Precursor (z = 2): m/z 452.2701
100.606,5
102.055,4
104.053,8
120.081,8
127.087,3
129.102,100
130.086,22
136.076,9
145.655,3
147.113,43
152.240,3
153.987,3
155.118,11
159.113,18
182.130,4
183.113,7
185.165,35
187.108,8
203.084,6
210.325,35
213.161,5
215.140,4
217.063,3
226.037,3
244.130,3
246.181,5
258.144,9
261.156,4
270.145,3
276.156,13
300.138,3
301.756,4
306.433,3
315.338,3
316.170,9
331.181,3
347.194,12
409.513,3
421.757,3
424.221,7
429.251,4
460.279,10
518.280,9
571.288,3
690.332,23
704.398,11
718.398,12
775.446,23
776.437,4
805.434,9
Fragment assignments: 147.113 [y1], 276.156 [y2], 347.194 [y3], 460.279 [y4], 704.398 [y6], 775.446 [y7], 331.181 [b3], 129.102 [y1-18], 130.086 [y1-17], 258.144 [y2-18], 182.130 [b2-18], 183.113 [b2-17], 316.170 [int(AMI)], 429.251 [int(AMIL)], 102.055 [imm(E)], 104.053 [imm(M)]
First choice: KAMILAEK
Confidence: 99%
Modifications: none; Monoisotopic mass: 902.5259 Da; Precursor error: -0.3 ppm; Explained intensity: 51%; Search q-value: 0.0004; Observed mass: 902.526 Da; Order not shown by the fragments: none

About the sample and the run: Sample from Bacillus subtilis subsp. subtilis str. 168. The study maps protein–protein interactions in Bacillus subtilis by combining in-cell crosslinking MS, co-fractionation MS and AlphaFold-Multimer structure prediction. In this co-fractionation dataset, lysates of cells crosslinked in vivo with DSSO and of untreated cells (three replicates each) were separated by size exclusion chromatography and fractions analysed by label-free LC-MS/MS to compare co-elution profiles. Recorded for this sample: strain: 168. For digestion, trypsin was used. For these measurements the instrument was Q Exactive.